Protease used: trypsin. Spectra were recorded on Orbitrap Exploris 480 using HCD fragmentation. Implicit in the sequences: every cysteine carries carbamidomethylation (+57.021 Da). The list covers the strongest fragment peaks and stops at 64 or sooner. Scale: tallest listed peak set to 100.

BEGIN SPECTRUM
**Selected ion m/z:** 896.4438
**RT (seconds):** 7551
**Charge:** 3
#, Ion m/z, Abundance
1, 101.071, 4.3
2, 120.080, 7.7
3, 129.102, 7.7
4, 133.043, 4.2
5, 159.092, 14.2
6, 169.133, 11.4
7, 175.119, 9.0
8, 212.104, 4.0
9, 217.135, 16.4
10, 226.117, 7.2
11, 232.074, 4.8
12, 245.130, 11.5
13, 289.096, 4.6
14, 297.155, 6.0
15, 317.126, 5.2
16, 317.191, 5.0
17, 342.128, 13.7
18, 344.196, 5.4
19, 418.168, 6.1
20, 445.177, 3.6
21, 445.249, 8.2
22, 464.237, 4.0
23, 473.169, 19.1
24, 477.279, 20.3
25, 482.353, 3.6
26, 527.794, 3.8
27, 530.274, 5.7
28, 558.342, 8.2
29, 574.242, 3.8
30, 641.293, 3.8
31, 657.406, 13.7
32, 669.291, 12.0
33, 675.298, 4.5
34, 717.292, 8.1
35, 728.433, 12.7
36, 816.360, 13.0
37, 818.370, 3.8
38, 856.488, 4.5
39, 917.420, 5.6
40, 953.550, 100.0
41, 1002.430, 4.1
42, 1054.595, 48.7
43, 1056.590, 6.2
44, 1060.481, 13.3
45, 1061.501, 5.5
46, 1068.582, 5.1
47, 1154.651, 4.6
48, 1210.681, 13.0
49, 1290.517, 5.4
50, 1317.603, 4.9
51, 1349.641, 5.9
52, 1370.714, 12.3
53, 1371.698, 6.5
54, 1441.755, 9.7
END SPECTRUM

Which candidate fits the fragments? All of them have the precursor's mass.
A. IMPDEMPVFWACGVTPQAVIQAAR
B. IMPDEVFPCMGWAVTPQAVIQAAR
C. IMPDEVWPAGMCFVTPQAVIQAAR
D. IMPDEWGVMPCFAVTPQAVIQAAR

The answer is IMPDEMPVFWACGVTPQAVIQAAR, option A.

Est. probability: 99%
Fragment assignments:
101.071: Q immonium
120.080: F immonium
133.043: C(cam) immonium
159.092: W immonium
175.119: y1
217.135: a2
226.117: int PQ
232.074: int AC
245.130: b2
289.096: int ACG
297.155: int PQA
317.126: int CGV
317.191: y3
342.128: int PDE
344.196: int PVF
445.249: y4
473.169: int MPDE
477.279: y9++
527.794: y10++
530.274: int PVFW
657.406: y6
669.291: int PDEMPV
717.292: b6
728.433: y7
856.488: y8
953.550: y9
1054.595: y10
1060.481: b9
1210.681: y12
1317.603: b11
1370.714: y13
1441.755: y14